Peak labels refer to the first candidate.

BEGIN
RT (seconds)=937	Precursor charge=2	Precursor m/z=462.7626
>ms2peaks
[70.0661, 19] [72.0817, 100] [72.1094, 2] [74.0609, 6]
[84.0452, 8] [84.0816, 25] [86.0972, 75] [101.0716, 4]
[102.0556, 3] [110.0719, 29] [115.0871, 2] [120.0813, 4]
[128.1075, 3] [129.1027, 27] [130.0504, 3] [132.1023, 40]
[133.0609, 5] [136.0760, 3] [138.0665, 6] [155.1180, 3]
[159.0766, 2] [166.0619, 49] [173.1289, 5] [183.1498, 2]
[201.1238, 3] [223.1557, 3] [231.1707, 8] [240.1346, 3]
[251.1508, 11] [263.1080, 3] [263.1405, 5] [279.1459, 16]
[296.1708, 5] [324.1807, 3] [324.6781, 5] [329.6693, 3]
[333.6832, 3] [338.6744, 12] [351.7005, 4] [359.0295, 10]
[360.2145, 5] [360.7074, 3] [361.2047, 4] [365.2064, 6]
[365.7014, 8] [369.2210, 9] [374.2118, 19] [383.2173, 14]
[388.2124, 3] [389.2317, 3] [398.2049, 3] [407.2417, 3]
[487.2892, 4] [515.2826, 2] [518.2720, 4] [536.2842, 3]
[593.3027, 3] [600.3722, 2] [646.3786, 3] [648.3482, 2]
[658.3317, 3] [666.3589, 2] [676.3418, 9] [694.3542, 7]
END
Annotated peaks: 132.1023 is y1 +L | 231.1707 is y2 +V | 646.3786 is y6 | 166.0619 is b1 +(fo)-H | 279.1459 is b2 +L | 407.2417 is b3 +K | 536.2842 is b4 +E | 593.3027 is b5 +G | 694.3542 is b6 +T | 676.3418 is b6-H2O | 338.6744 is b6-H2O(2+) | 388.2124 is b7-H2O(2+) | 138.0665 is a1 | 251.1508 is a2 | 666.3589 is a6 | 159.0766 is internal GT | 173.1289 is internal TV-CO | 201.1238 is internal TV | 72.0817 is imm V | 74.0609 is imm T | 84.0452 is imm E-H2O | 84.0816 is imm K-NH3 | 86.0972 is imm L/I | 102.0556 is imm E | 110.0719 is imm H
First choice: (fo)-HLKEGTVL
Confidence: 85%
Mods: formylation on the N-terminus
Molecular formula: C41H69N11O13
Matched intensity: 67%
Cleavages seen: 7 of 7
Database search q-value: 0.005
Protein match: DUF481 domain-containing protein (NITMOv2_0200, A0A0K2G6T4)
Protein positions: 80-87
Species: Nitrospira moscoviensis
Observed mass: 923.511 Da
Stretches of unproven order: none

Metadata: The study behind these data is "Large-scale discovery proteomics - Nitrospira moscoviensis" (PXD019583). The sample was obtained from Nitrospira moscoviensis. Conditions of this sample: strain: M-1; genome: NZ_CP011801.1; material: cells; medium: NOB mineral salts medium with nitrite; setting: membrane bioreactor, steady state; extract: membrane protein fraction (DDM solubilised). Proteins were cut into peptides with chymotrypsin. Mass spectrometer used: Q Exactive.